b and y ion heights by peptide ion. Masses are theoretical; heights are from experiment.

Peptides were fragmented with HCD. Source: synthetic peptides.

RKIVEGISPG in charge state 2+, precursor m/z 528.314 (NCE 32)
[883.536,49] (b8)
[796.504,26] (b7)
[683.420,8] (b6)
[626.398,5] (b5)
[497.356,2] (b4)
[490.798,3] (b9^2)
[442.272,5] (b8^2)
[398.756,1] (b7^2)
[398.287,1] (b3)
[342.214,1] (b6^2)
[285.203,1] (b2)
[260.124,28] (y3)
[173.092,100] (y2)

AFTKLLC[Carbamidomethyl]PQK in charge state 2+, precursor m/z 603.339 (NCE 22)
[1059.566,16] (b9)
[987.566,22] (y8)
[931.507,3] (b8)
[886.518,16] (y7)
[834.454,36] (b7)
[758.423,54] (y6)
[674.424,47] (b6)
[645.339,51] (y5)
[567.821,18] (y9^2)
[561.340,26] (b5)
[532.255,66] (y4)
[530.286,3] (b9^2)
[494.286,100] (y8^2)
[448.255,11] (b4)
[443.763,18] (y7^2)
[372.224,57] (y3)
[320.160,17] (b3)
[275.171,4] (y2)
[219.113,20] (b2)
[147.113,20] (y1)

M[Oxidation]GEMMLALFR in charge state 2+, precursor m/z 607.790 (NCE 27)
[1067.538,22] (y9)
[1040.461,1] (b9)
[1010.516,22] (y8)
[893.393,3] (b8)
[881.474,100] (y7)
[780.309,6] (b7)
[750.433,68] (y6)
[709.272,7] (b6)
[619.393,68] (y5)
[596.188,12] (b5)
[506.309,60] (y4)
[465.147,19] (b4)
[441.240,1] (y7^2)
[435.271,28] (y3)
[375.720,1] (y6^2)
[334.107,71] (b3)
[322.187,23] (y2)
[205.064,50] (b2)
[175.119,11] (y1)

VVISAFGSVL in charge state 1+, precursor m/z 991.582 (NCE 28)
[860.488,14] (b9)
[793.445,17] (y8)
[761.419,57] (b8)
[680.361,26] (y7)
[674.387,58] (b7)
[617.366,79] (b6)
[593.329,22] (y6)
[522.292,93] (y5)
[470.297,100] (b5)
[399.260,32] (b4)
[312.228,41] (b3)
[231.170,13] (y2)
[199.144,55] (b2)

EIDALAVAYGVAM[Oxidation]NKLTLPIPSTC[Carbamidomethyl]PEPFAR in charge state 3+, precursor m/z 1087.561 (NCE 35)
[1698.888,6] (y15)
[1585.804,17] (y14)
[1484.757,14] (y13)
[1371.673,100] (y12)
[1274.620,9] (y11)
[1161.536,95] (y10)
[1064.483,11] (y9)
[977.451,15] (y8)
[876.403,15] (y7)
[716.373,35] (y6)
[712.388,11] (b7)
[613.319,14] (b6)
[581.271,10] (y10^2)
[542.282,12] (b5)
[490.277,39] (y4)
[429.198,32] (b4)
[358.161,20] (b3)
[243.134,12] (b2)
[175.119,29] (y1)

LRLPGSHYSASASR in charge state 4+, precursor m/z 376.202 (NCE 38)
[761.442,40] (b7)
[741.353,12] (y7)
[624.383,83] (b6)
[578.289,15] (y6)
[541.791,2] (b10^2)
[537.351,16] (b5)
[506.272,17] (b9^2)
[491.257,7] (y5)
[462.756,9] (b8^2)
[420.220,60] (y4)
[383.277,28] (b3)
[381.224,52] (b7^2)
[333.188,90] (y3)
[270.192,55] (b2)
[262.151,100] (y2)
[210.614,3] (y4^2)
[175.119,85] (y1)
[167.098,2] (y3^2)

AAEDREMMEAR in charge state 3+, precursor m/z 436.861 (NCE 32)
[803.335,2] (b7)
[766.322,6] (y6)
[672.295,4] (b6)
[637.280,8] (y5)
[619.269,74] (y10^2)
[583.750,100] (y9^2)
[519.229,42] (y8^2)
[506.239,15] (y4)
[461.715,27] (y7^2)
[375.199,8] (y3)
[246.156,45] (y2)
[175.119,29] (y1)
[143.081,18] (b2)

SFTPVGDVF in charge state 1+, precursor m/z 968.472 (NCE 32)
[803.393,4] (b8)
[734.372,15] (y7)
[704.325,3] (b7)
[633.324,100] (y6)
[536.271,6] (y5)
[532.277,5] (b5)
[437.203,5] (y4)
[433.208,4] (b4)
[336.155,34] (b3)
[265.155,10] (y2)
[235.108,34] (b2)
[166.086,4] (y1)

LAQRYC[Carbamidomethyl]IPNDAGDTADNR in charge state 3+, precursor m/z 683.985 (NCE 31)
[1231.589,5] (b10)
[1145.482,43] (y11)
[1048.429,19] (y10)
[968.932,5] (y17^2)
[934.386,29] (y9)
[933.413,8] (y16^2)
[905.466,100] (b7)
[869.384,5] (y15^2)
[819.359,39] (y8)
[792.382,53] (b6)
[748.322,84] (y7)
[691.301,18] (y6)
[651.817,4] (b11^2)
[632.352,4] (b5)
[616.298,6] (b10^2)
[576.274,39] (y5)
[573.245,53] (y11^2)
[501.763,3] (b8^2)
[475.226,11] (y4)
[469.288,6] (b4)
[453.237,4] (b7^2)
[404.189,6] (y3)
[396.695,23] (b6^2)
[289.162,52] (y2)
[185.128,11] (b2)
[175.119,9] (y1)

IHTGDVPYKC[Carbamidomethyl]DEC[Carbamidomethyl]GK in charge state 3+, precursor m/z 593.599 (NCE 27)
[1156.476,9] (y9)
[896.360,6] (y7)
[833.353,10] (y14^2)
[816.843,5] (b14^2)
[788.332,26] (b13^2)
[768.265,18] (y6)
[764.824,100] (y13^2)
[714.300,19] (y12^2)
[628.276,30] (y10^2)
[623.315,10] (b6)
[578.742,22] (y9^2)
[524.246,6] (b5)
[493.208,13] (y4)
[384.636,7] (y6^2)
[364.165,10] (y3)
[251.150,56] (b2)
[204.134,15] (y2)
[147.113,38] (y1)

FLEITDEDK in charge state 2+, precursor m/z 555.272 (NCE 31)
[962.468,17] (y8)
[849.384,100] (y7)
[720.341,42] (y6)
[719.361,4] (b6)
[607.257,42] (y5)
[506.209,14] (y4)
[391.182,10] (y3)
[390.202,23] (b3)
[304.132,4] (y5^2)
[262.140,12] (y2)
[261.160,57] (b2)
[147.113,21] (y1)

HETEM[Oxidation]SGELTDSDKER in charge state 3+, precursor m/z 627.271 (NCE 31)
[1030.415,13] (b9)
[963.474,30] (y8)
[917.331,75] (b8)
[871.873,18] (y15^2)
[850.390,100] (y7)
[807.352,41] (y14^2)
[788.288,26] (b7)
[749.342,72] (y6)
[692.306,17] (y12^2)
[644.234,19] (b5)
[634.315,29] (y5)
[618.789,35] (y11^2)
[566.235,16] (b10^2)
[497.199,15] (b4)
[482.241,45] (y8^2)
[432.257,13] (y3)
[425.699,30] (y7^2)
[375.175,12] (y6^2)
[322.621,12] (b5^2)
[317.661,22] (y5^2)
[267.109,43] (b2)
[175.119,21] (y1)

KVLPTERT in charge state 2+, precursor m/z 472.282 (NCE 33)
[815.462,29] (y7)
[716.394,71] (y6)
[668.398,1] (b6)
[603.310,100] (y5)
[506.257,5] (y4)
[412.753,1] (b7^2)
[405.209,1] (y3)
[358.701,4] (y6^2)
[341.255,13] (b3)
[302.158,10] (y5^2)
[276.167,5] (y2)
[228.171,8] (b2)
[120.066,1] (y1)